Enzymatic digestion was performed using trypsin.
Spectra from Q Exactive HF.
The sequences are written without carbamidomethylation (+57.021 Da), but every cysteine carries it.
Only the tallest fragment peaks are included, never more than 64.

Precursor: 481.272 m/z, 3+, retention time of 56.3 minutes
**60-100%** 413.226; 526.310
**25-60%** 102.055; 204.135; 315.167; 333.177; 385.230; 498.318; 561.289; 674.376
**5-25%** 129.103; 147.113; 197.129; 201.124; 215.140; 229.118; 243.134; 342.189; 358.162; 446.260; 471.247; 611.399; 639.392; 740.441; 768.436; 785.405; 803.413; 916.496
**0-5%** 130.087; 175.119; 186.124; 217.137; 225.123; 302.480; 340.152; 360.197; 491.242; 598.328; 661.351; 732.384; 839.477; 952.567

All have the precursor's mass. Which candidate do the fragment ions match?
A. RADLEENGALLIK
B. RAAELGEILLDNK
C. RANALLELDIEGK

Answer: C
For the b and y ions, the match counts are 1 for A, 2 for B and 13 for C.

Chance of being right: 0.99
Fragment annotation: immonium E 102.055; y1-H2O 129.103; y1-NH3 130.087; y1 147.113; y2-H2O 186.124; internal LD-CO 201.124; y2 204.135; internal LE-CO 215.140; internal LE-H2O 225.123; internal LD 229.118; internal LE 243.134; y3-H2O 315.167; y3 333.177; internal ELD-H2O 340.152; b3 342.189; internal ELD 358.162; a4 385.230; b4 413.226; y4 446.260; internal LELD 471.247; a5 498.318; b5 526.310; y5 561.289; a6 611.399; b6 639.392; y6 674.376; a7 740.441; b7 768.436; y7-H2O 785.405; y7 803.413; y8 916.496